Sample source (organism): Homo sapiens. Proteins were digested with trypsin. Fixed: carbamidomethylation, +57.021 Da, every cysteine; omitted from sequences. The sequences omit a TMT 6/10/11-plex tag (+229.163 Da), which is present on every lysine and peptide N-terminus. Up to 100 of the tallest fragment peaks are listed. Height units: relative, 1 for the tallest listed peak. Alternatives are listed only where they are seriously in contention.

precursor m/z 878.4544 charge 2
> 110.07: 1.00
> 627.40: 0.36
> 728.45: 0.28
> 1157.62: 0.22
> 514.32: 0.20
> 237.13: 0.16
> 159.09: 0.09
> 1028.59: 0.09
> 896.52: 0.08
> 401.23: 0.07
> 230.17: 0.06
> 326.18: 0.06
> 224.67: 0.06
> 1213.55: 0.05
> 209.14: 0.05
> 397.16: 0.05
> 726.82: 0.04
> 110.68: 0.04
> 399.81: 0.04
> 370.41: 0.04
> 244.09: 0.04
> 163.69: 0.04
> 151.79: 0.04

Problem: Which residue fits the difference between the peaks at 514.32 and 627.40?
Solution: The distance between the peaks is 113.08, which fits the residue mass of leucine or isoleucine (L/I), 113.08.

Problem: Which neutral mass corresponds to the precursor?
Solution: Taking the proton mass 1.00728 off the m/z and then multiplying by 2 gives 1754.894 Da.

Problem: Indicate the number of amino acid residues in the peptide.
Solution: Peptide length = 13 residues.

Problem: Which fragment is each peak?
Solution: imm. H 110.07, imm. W 159.09, int. HV-CO 209.14, whole tag 230.17, int. HV 237.13, int. NE 244.09, y3 326.18, b2 401.23, b3 514.32, b4 627.40, b5 728.45, b6-H2O 896.52, b7 1028.59, b8 1157.62

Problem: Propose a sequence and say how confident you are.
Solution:
1. GNIITWNELCHVA, very strong

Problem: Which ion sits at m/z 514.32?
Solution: It is b3 at m/z 514.32: the first 3 residues (GNI), charge 1+.

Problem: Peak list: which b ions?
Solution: b2, b3, b4, b5, b7 and b8.

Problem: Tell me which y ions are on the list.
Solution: y3.